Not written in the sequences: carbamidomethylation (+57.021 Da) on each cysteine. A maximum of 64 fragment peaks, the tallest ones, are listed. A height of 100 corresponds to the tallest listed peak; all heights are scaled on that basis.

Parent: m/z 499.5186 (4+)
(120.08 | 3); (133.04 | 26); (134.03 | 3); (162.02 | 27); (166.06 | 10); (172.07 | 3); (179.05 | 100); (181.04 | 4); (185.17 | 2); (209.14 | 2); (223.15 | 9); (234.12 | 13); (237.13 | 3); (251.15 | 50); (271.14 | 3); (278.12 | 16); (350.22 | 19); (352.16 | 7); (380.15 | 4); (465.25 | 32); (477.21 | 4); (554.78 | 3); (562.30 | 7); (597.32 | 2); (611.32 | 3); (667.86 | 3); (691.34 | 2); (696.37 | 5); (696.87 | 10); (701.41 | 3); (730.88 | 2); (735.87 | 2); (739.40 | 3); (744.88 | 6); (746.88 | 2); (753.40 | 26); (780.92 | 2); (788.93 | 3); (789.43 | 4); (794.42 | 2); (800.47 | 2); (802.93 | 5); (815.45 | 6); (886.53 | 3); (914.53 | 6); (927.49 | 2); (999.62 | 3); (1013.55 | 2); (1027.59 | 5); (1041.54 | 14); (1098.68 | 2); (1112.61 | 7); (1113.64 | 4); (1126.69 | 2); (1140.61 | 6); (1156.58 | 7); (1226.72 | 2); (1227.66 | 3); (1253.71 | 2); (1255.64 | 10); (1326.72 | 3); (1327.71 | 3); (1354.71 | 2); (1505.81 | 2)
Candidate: LHVDPENFRLLGNVLVC (0.99)
PTMs: only the fixed ones
Precursor mass error: +2.3 ppm
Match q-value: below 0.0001
Neutral mass: 1994.045 Da
Order not fixed by the main ion series: L1-H2, N7-R9
Fragment assignments: 120.08 (imm F), 133.04 (imm C(cam)), 172.07 (int. GN), 179.05 (y_1), 209.14 (int. HV-CO), 223.15 (a_2), 237.13 (int. HV), 251.15 (b_2), 271.14 (int. GNV), 278.12 (y_2), 350.22 (b_3), 352.16 (int. HVD), 465.25 (b_4), 554.78 (b_9^2), 562.30 (b_5), 611.32 (b_10^2), 667.86 (b_11^2), 691.34 (b_6), 696.37 (b_12^2), 744.88 (b_13-NH3^2), 753.40 (b_13^2), 794.42 (b_14-NH3^2), 802.93 (b_14^2)

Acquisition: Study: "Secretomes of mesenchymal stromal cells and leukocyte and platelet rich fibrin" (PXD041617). Sample organism: Homo sapiens. Conditioned media (48 h supplement-free culture or L-PRF), 3 kDa ultrafiltration, BCA assay, 10 µg protein trypsin digested; 0.5 µg peptides on Ultimate 3000 nano-LC with Orbitrap Exploris 480, label-free quantitation. Conditions of this sample: material: L-PRF conditioned medium; extract: conditioned medium, 3 kDa ultrafiltration. enzyme=trypsin. The experiment used HCD for fragmentation.